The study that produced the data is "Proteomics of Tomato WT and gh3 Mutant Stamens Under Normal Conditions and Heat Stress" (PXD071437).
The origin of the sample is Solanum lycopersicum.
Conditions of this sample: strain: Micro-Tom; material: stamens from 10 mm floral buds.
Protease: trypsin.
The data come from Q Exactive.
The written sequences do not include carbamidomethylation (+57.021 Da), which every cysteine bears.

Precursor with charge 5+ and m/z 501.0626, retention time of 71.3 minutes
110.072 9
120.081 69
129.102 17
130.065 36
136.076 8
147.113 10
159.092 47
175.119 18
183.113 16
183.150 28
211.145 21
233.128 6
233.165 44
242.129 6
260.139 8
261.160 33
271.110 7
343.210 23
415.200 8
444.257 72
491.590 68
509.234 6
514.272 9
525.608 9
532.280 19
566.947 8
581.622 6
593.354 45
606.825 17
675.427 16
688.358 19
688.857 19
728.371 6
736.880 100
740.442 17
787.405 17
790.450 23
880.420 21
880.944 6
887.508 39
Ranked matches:
1. LFVGDPIWTPYNRPHDHLPAR	0.90
Calculated monoisotopic mass: 2500.2764 Da; Error: +0.1 ppm; Organism: Solanum lycopersicum; Observed mass: 2500.277 Da
Marked peaks:
y1 175.119
y3 343.210
y5 593.354
y10++ 606.825
y11++ 688.358
y12++ 736.880
y12+++ 491.590
y13++ 787.405
b2 261.160
b5 532.280
y12-NH3++ 728.371
b5-H2O 514.272
a2 233.165
internal PI-CO 183.150
internal PI 211.145
imm. H 110.072
imm. F 120.081
imm. Y 136.076
imm. W 159.092
y11++ isotope 688.857